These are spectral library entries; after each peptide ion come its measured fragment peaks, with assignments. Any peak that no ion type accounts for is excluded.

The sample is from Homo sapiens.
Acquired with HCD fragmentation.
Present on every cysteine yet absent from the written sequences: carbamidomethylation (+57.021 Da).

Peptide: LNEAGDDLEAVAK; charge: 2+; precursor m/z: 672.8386
129.103,8% <y1-H2O>
130.086,5% <y1-NH3>
147.113,10% <y1>
200.140,13% <a2>
201.124,6% <y2-NH3>
211.108,31% <b2-NH3>
216.098,8% <int(NE-CO)>
218.150,26% <y2>
226.082,10% <int(NE-H2O)>
228.135,66% <b2>
244.093,26% <int(NE)>
297.120,5% <int(NEA-H2O)>
315.130,14% <int(NEA)>
317.219,12% <y3>
340.151,23% <b3-NH3>
357.177,28% <b3>
388.256,24% <y4>
411.188,11% <b4-NH3>
428.217,5% <b4>
429.196,5% <int(DLEA)>
517.298,14% <y5>
583.238,8% <b6-NH3>
630.385,14% <y6>
745.413,19% <y7>
860.437,16% <y8>
917.458,100% <y9>
988.495,68% <y10>
1099.528,11% <y11-H2O>
1117.539,37% <y11>
1231.578,8% <y12>
Probability correct: 0.99

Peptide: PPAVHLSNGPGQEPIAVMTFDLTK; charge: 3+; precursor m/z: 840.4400
120.082,17% <immonium F>
147.114,8% <y1>
183.151,59% <int(PI-CO)>
211.146,72% <int(PI)>
248.161,11% <y2>
282.183,21% <int(PIA)>
283.142,12% <int(PGQ)>
365.221,14% <b4>
381.253,12% <int(PIAV)>
412.189,12% <int(PGQE)>
437.238,11% <b9^2>
502.280,18% <b5>
514.275,29% <b11^2>
569.302,9% <b12-H2O^2>
569.791,16% <b12-NH3^2>
578.303,46% <b12^2>
618.345,29% <y11^2>
623.345,14% <y5>
633.818,10% <b13-H2O^2>
634.315,28% <b13-NH3^2>
642.826,51% <b13^2>
691.350,13% <b14^2>
702.398,14% <b7>
724.394,27% <y6>
816.441,17% <b8>
855.435,54% <y7>
873.465,27% <b9>
954.503,39% <y8>
1025.540,71% <y9>
1138.623,15% <y10>
1155.603,17% <b12>
1235.683,100% <y11>
1267.622,8% <b13-NH3>
1284.645,41% <b13>
1364.719,14% <y12>
Probability correct: 0.90